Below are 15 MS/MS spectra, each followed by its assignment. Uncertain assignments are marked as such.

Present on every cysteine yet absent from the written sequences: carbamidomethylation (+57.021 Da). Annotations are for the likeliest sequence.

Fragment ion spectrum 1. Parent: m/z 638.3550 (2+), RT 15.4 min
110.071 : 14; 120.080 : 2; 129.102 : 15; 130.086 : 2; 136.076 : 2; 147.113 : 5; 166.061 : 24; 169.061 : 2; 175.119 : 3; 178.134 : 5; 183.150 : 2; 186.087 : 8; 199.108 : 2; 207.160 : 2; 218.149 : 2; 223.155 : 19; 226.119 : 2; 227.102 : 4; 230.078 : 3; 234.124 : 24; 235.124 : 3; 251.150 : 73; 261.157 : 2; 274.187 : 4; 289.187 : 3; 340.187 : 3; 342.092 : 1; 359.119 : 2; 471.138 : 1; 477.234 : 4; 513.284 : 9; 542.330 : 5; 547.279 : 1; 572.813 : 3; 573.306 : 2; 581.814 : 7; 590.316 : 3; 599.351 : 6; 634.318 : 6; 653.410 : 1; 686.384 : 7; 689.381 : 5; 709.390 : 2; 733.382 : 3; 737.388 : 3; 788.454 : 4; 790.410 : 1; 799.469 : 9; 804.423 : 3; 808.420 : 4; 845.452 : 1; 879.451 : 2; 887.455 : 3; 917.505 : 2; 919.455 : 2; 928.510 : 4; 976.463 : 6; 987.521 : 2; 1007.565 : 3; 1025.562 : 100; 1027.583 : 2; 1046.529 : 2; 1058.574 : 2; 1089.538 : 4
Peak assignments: 147.113 (y1); 218.149 (y2); 289.187 (y3); 542.330 (y6); 599.351 (y7); 686.384 (y8); 799.469 (y9); 928.510 (y10); 1025.562 (y11); 513.284 (y11++); 581.814 (y12++); 251.150 (b2); 987.521 (b10); 129.102 (y1-H2O); 130.086 (y1-NH3); 572.813 (y12-H2O++); 573.306 (y12-NH3++); 223.155 (a2); 199.108 (int. PE-CO); 227.102 (int. PE); 340.187 (int. PEL); 110.071 (immonium H)
Leading candidate: LHPELSGPGVAAK - 99%

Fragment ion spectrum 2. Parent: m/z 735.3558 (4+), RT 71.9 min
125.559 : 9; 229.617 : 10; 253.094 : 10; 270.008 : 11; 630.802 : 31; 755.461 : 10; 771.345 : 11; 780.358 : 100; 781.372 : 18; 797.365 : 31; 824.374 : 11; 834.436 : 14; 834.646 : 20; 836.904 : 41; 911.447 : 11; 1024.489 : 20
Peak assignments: 797.365 (y7); 1024.489 (y9); 253.094 (b2); 630.802 (b11++); 780.358 (b14++); 836.904 (b15++); 771.345 (b14-H2O++)
Leading candidate: DHSVEPLRDPNPSDLLENLDDSVFSK - 60%

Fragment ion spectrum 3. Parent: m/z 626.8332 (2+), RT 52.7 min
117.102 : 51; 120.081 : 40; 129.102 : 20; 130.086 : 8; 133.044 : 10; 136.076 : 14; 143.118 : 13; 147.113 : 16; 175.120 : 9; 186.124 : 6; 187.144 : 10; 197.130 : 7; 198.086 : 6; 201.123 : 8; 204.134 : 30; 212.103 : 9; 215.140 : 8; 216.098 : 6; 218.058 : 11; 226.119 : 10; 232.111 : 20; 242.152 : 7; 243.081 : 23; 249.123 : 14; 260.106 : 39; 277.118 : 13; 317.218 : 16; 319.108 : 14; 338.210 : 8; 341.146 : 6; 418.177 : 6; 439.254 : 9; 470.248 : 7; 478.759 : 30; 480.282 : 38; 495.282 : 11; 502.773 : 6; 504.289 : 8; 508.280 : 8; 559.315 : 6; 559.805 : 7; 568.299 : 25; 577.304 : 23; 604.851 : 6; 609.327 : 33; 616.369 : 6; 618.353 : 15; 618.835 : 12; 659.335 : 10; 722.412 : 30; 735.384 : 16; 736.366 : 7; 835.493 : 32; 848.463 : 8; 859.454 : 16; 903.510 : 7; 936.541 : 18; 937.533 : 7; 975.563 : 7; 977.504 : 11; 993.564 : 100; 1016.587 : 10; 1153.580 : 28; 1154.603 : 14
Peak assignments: 147.113 (y1); 204.134 (y2); 317.218 (y3); 480.282 (y4); 609.327 (y5); 722.412 (y6); 835.493 (y7); 936.541 (y8); 993.564 (y9); 577.304 (y10++); 260.106 (b2); 418.177 (b4); 129.102 (y1-H2O); 130.086 (y1-NH3); 186.124 (y2-H2O); 568.299 (y10-H2O++); 232.111 (a2); 187.144 (int. TL-CO); 197.130 (int. TL-H2O); 215.140 (int. TL); 218.058 (int. CG); 319.108 (int. CGT); 133.044 (immonium C(cam)); 136.076 (immonium Y)
Leading candidate: VCGTLLEYLGK - 99%

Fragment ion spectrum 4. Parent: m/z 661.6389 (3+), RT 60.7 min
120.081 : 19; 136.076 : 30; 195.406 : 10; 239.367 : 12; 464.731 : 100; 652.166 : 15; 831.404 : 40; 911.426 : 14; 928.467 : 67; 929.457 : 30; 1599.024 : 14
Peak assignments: 831.404 (y7); 928.467 (y8); 464.731 (y8++); 911.426 (y8-NH3); 136.076 (immonium Y)
Leading candidate: TMCGTLDYLPPEMIEGR - 60%

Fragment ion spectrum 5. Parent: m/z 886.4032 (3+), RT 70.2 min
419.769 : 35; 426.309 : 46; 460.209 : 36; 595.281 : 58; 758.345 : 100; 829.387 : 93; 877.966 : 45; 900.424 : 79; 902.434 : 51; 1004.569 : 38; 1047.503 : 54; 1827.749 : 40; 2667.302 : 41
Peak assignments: 595.281 (y5); 758.345 (y6); 829.387 (y7); 900.424 (y8); 1047.503 (y9); 426.309 (b4)
Leading candidate: KLLAPDMFTESDDM[+15.9949]FAAYFDSAR - 50% or KLLAPDM[+15.9949]FTESDDMFAAYFDSAR - 40%

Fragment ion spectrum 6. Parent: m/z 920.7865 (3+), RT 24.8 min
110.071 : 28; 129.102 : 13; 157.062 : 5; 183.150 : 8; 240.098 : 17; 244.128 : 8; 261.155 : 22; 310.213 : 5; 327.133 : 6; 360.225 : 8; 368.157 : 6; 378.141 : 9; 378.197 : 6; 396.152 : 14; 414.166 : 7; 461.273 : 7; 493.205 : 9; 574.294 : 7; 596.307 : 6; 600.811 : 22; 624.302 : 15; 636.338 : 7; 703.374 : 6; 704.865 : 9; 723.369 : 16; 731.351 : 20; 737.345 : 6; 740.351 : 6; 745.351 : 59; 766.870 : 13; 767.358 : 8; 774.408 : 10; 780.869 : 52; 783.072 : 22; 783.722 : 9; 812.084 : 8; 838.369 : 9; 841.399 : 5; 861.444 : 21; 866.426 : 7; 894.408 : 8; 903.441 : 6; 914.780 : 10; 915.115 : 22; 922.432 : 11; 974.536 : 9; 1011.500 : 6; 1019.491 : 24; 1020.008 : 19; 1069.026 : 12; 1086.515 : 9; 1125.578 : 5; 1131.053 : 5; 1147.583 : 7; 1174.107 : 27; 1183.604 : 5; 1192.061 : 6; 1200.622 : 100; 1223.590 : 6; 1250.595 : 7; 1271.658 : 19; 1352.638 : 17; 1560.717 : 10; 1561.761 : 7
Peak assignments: 261.155 (y2); 360.225 (y3); 461.273 (y4); 703.374 (y6); 774.408 (y7); 861.444 (y8); 974.536 (y9); 1200.622 (y11); 600.811 (y11++); 1271.658 (y12); 636.338 (y12++); 704.865 (y13++); 1019.491 (y18++); 1069.026 (y19++); 1125.578 (y20++); 1174.107 (y21++); 812.084 (y22+++); 240.098 (b2); 327.133 (b3); 414.166 (b4); 624.302 (b6); 723.369 (b7); 1223.590 (b11); 1352.638 (b12); 745.351 (b13++); 1560.717 (b14); 780.869 (b14++); 1086.515 (b20++); 1250.595 (b23++); 129.102 (y1-H2O); 244.128 (y2-NH3); 1183.604 (y11-NH3); 396.152 (b4-H2O); 493.205 (b5-H2O); 1192.061 (b22-H2O++); 596.307 (a6); 914.780 (prec-H2O+++); 915.115 (prec-NH3+++); 310.213 (int. PLV); 110.071 (immonium H)
Leading candidate: [-17.0265]-QQSSPLVNKEEEHAPELSANQTVNK - 99%

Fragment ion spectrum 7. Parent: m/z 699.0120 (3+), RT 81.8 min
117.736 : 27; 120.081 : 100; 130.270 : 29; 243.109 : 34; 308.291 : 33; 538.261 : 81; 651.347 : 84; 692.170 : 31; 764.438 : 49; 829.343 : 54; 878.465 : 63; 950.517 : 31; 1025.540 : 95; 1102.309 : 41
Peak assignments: 538.261 (y4); 651.347 (y5); 764.438 (y6); 878.465 (y7); 1025.540 (y8); 829.343 (b7); 243.109 (int. NQ); 120.081 (immonium F)
Leading candidate: LDDGWNQIQFNLLDFTR - 90%

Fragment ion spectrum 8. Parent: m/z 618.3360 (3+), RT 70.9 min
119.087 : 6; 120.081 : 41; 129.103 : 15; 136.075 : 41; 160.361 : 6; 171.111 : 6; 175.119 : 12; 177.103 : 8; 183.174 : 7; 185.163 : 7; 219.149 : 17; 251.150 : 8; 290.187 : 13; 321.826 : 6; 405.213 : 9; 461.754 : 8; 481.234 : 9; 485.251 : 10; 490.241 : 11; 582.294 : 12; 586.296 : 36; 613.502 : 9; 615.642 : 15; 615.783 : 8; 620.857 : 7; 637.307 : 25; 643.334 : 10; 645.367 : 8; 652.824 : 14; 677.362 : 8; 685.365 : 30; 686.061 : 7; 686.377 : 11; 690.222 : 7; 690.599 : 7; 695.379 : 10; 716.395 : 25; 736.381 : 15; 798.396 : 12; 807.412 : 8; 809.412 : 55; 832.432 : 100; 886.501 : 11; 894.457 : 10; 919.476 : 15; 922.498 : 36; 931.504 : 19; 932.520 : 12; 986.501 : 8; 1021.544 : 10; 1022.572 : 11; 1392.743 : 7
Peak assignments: 175.119 (y1); 485.251 (y3); 586.296 (y4); 685.365 (y5); 832.432 (y6); 931.504 (y7); 251.150 (b2); 481.234 (b4); 582.294 (b5); 695.379 (b6); 809.412 (b7); 405.213 (b7++); 922.498 (b8); 461.754 (b8++); 677.362 (b6-H2O); 120.081 (immonium F); 136.075 (immonium Y)
Leading candidate: LHTETLNIVFVTYFR - 99%

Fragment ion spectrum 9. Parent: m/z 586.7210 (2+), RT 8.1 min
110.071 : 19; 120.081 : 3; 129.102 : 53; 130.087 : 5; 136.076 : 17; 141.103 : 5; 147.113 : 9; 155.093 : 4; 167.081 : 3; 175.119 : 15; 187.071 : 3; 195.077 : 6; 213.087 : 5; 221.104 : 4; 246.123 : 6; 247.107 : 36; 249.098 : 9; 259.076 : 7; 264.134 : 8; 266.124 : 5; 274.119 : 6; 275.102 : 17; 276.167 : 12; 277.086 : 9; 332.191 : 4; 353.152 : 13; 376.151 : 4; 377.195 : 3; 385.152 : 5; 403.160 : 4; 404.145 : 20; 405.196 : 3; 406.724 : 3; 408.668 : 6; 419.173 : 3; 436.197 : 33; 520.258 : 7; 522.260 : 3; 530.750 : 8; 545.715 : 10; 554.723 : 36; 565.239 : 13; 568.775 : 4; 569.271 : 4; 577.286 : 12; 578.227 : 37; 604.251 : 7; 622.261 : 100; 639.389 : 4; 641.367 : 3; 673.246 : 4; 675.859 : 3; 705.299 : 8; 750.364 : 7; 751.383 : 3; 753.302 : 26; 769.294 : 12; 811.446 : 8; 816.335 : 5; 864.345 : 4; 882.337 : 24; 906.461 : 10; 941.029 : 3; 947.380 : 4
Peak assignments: 175.119 (y1); 276.167 (y2); 436.197 (y3); 565.239 (y4); 622.261 (y5); 769.294 (y6); 385.152 (y6++); 275.102 (b2); 404.145 (b3); 419.173 (y3-NH3); 274.119 (y4-H2O++); 604.251 (y5-H2O); 705.299 (y6-CH4SO); 353.152 (y6-CH4SO++); 673.246 (b6-CH4SO); 247.107 (a2); 376.151 (a3); 554.723 (prec-CH4SO++); 187.071 (int. GE); 259.076 (int. EM[+15.9949]-H2O); 277.086 (int. EM[+15.9949]); 136.076 (immonium Y)
Leading candidate: [-17.0265]-QYEM[+15.9949]GECTR - 99%

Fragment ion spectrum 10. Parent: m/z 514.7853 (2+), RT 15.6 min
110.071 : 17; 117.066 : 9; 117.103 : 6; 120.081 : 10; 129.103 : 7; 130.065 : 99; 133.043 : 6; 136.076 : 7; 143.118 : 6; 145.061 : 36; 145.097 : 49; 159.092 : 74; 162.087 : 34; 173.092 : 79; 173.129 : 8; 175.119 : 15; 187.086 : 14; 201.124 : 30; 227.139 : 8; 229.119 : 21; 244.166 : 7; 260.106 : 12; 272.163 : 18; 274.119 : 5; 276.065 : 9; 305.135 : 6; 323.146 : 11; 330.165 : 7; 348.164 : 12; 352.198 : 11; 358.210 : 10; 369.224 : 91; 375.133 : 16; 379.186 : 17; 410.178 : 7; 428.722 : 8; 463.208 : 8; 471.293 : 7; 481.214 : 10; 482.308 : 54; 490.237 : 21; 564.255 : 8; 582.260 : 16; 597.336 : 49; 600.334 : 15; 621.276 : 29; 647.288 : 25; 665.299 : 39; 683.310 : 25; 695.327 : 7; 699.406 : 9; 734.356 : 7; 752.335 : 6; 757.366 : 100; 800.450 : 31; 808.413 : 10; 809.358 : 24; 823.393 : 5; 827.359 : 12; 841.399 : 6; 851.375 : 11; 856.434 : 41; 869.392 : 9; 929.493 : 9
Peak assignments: 244.166 (y2); 358.210 (y3); 471.293 (y4); 600.334 (y5); 699.406 (y6); 800.450 (y7); 929.493 (y8); 229.119 (b2); 330.165 (b3); 129.103 (y1-H2O); 227.139 (y2-NH3); 201.124 (a2)
Leading candidate: VETVEINPK - 90%

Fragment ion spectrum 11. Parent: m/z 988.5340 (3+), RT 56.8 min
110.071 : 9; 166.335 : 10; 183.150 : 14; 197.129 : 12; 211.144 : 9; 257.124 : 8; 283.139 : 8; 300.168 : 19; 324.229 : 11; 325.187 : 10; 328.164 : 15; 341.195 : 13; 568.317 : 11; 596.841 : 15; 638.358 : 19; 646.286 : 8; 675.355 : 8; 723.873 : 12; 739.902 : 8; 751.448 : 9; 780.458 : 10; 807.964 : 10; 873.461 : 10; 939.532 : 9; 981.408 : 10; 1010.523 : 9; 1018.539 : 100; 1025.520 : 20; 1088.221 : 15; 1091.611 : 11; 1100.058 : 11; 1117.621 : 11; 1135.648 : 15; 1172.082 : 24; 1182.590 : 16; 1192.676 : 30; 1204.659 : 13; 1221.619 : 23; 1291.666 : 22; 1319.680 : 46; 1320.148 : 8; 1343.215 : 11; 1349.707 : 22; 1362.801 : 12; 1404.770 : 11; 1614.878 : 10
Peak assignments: 1018.539 (y10); 1117.621 (y11); 1204.659 (y12); 1291.666 (y13); 1404.770 (y14); 1614.878 (y16); 807.964 (y16++); 1025.520 (b9); 1221.619 (b11); 1349.707 (b12); 675.355 (b12++); 723.873 (b13++); 324.229 (int. PIL); 325.187 (int. PVQ)
Leading candidate: EEPVLKEEAPVQPILSSVPTTEVSTGVK - 90%

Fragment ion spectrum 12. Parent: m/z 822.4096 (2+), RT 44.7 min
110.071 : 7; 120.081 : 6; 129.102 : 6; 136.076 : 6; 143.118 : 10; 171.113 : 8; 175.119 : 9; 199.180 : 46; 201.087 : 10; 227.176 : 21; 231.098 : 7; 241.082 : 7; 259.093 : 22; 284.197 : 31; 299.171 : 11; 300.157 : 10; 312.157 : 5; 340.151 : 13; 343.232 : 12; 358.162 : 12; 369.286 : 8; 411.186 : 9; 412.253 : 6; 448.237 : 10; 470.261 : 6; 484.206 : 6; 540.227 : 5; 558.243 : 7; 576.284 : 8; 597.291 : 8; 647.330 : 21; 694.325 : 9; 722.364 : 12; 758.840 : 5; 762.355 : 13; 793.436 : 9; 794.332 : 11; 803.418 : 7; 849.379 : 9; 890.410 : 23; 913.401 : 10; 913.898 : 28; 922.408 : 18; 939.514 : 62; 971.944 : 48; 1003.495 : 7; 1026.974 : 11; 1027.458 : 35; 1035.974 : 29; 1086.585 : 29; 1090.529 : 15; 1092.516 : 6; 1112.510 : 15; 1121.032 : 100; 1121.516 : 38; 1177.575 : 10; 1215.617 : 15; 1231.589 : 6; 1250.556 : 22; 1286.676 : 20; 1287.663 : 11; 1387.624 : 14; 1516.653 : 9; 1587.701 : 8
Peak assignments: 343.232 (y3); 939.514 (y8); 470.261 (y8++); 1086.585 (y9); 1215.617 (y10); 1286.676 (y11); 259.093 (b2); 358.162 (b3); 558.243 (b5); 129.102 (y1-H2O); 241.082 (b2-H2O); 340.151 (b3-H2O); 411.186 (b4-H2O); 540.227 (b5-H2O); 913.401 (b8-NH3); 231.098 (a2); 300.157 (int. EVA); 484.206 (int. PQEE); 597.291 (int. PQEEL); 120.081 (immonium F)
Leading candidate: EEVAEFPQEELPVK - 90%

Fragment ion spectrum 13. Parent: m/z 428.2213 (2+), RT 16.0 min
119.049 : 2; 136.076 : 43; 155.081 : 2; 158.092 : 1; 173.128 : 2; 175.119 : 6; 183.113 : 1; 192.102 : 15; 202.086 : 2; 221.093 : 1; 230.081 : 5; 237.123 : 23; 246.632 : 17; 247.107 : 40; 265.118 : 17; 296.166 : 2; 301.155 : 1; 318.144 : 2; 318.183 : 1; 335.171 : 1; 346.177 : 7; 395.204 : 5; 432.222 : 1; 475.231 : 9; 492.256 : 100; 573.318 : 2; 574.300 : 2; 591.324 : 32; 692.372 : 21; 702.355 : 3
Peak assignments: 175.119 (y1); 395.204 (y3); 492.256 (y4); 246.632 (y4++); 591.324 (y5); 296.166 (y5++); 692.372 (y6); 265.118 (b2); 158.092 (y1-NH3); 475.231 (y4-NH3); 574.300 (y5-NH3); 247.107 (b2-H2O); 346.177 (b3-H2O); 237.123 (a2); 155.081 (int. PG); 221.093 (int. GY); 318.144 (int. PGY); 136.076 (immonium Y)
Leading candidate: YTVPGYR - 99%

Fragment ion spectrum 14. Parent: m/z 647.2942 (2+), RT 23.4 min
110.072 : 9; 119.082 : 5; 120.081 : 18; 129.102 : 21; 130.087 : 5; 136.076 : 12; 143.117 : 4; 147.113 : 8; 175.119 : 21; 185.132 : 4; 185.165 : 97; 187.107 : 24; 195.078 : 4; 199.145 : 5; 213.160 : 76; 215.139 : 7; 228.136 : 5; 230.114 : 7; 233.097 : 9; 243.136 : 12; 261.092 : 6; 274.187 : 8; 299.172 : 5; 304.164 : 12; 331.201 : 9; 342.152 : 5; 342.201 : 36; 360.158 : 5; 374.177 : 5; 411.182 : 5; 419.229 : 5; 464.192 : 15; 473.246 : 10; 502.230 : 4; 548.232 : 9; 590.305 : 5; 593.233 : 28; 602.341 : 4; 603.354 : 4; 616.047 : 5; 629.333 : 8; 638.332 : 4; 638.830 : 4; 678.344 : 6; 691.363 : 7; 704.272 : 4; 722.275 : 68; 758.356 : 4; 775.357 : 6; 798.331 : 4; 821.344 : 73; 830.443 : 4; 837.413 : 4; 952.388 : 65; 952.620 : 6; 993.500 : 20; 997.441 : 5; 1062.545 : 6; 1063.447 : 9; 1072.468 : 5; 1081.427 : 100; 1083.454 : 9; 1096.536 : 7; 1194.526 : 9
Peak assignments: 175.119 (y1); 304.164 (y2); 464.192 (y3); 593.233 (y4); 722.275 (y5); 821.344 (y6); 411.182 (y6++); 952.388 (y7); 1081.427 (y8); 1194.526 (y9); 213.160 (b2); 342.201 (b3); 473.246 (b4); 704.272 (y5-H2O); 185.165 (a2); 233.097 (int. EM-CO); 261.092 (int. EM); 360.158 (int. EMV); 374.177 (int. LEM)
Leading candidate: VLEMVEECER - 99%

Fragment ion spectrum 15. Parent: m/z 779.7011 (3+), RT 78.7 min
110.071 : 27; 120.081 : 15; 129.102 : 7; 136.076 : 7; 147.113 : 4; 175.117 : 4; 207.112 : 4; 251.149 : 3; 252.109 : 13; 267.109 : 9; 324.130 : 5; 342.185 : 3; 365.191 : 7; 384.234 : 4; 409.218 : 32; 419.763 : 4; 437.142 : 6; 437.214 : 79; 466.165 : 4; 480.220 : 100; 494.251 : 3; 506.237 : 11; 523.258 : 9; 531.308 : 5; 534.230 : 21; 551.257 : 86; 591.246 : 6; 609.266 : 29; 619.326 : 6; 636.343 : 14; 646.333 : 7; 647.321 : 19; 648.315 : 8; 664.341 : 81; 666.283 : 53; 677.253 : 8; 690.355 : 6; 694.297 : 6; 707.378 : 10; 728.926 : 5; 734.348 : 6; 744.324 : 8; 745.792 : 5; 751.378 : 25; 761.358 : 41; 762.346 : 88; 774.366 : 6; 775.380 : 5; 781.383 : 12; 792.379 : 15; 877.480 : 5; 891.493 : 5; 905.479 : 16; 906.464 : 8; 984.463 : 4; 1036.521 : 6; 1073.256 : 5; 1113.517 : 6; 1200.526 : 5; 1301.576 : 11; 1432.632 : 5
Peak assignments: 147.113 (y1); 494.251 (y4); 984.463 (y8); 1113.517 (y9); 1200.526 (y10); 1301.576 (y11); 1432.632 (y12); 384.234 (b3); 531.308 (b4); 792.379 (b6); 905.479 (b7); 1036.521 (b8); 129.102 (y1-H2O); 774.366 (b6-H2O); 120.081 (immonium F)
Leading candidate: RNIFCTIMTSEDFLDAFEK - 90%

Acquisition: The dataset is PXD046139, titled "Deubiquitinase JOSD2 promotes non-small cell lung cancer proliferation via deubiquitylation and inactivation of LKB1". The material is from Homo sapiens. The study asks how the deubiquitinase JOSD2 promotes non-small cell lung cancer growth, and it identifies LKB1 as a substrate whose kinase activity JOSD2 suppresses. 293FT/293T cells expressing JOSD2-HA or JOSD2-SBP (or vector); NP40/RIPA lysis; HA-bead or streptavidin pull-down; on-bead trypsin digestion; LC-MS/MS on a Q Exactive Plus. Recorded for this sample: material: cell lysate affinity pull-down. The peptides come from proteins digested with trypsin. Instrument = Q Exactive Plus; fragmentation = HCD.